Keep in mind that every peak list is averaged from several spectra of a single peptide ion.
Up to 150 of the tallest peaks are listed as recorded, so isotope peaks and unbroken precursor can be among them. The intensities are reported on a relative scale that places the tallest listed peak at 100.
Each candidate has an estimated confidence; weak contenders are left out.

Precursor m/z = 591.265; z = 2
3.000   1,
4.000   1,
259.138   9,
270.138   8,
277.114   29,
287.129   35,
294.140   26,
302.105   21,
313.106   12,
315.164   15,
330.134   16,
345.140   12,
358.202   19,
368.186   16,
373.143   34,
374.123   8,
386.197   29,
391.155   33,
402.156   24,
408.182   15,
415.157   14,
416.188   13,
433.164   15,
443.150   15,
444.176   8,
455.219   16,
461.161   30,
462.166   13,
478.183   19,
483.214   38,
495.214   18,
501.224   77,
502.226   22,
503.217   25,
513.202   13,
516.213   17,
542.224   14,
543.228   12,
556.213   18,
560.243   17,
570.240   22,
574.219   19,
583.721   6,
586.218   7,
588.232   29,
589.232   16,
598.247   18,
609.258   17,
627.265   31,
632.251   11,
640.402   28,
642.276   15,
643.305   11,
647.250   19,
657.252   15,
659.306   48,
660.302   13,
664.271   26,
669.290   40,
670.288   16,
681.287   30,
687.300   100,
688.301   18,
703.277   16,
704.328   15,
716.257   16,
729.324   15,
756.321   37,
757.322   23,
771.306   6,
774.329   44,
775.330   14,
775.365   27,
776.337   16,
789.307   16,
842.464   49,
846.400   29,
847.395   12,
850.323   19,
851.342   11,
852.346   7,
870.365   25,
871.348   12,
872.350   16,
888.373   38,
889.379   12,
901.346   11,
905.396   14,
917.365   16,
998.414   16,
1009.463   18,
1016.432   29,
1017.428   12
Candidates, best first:
#1 VGSAADWSNQF [very strong]
Modified residues: none; Chemical formula: C52H72N14O18; Calculated mass: 1180.5149 Da; Explained intensity: 56%; Stretches of unproven order: V1-A4
Identified fragments:
- 277.114: y2-17
- 287.129: internal GSAA
- 294.140: y2
- 302.105: internal DW
- 315.164: b4
- 330.134: internal SNQ
- 345.140: internal SAAD
- 358.202: a5
- 368.186: b5-18
- 373.143: internal ADW
- 386.197: b5
- 391.155: y3-17
- 408.182: y3
- 444.176: internal AADW
- 478.183: y4-17
- 483.214: b6-18
- 495.214: y4
- 501.224: b6
- 502.226: b6 M+1
- 516.213: internal WSNQ
- 659.306: a7
- 660.302: a7 M+1
- 664.271: y5-17
- 669.290: b7-18
- 670.288: b7-18 M+1
- 681.287: y5
- 687.300: b7
- 688.301: b7 M+1
- 756.321: b8-18
- 757.322: b8-18 M+1
- 774.329: b8
- 775.330: b8 M+1
- 850.323: y7-17
- 870.365: b9-18
- 871.348: b9-17
- 888.373: b9
- 889.379: b9 M+1
- 998.414: b10-18
- 1016.432: b10
- 1017.428: b10 M+1

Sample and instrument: Sample species: Zea mays. Precursors were fragmented using CID.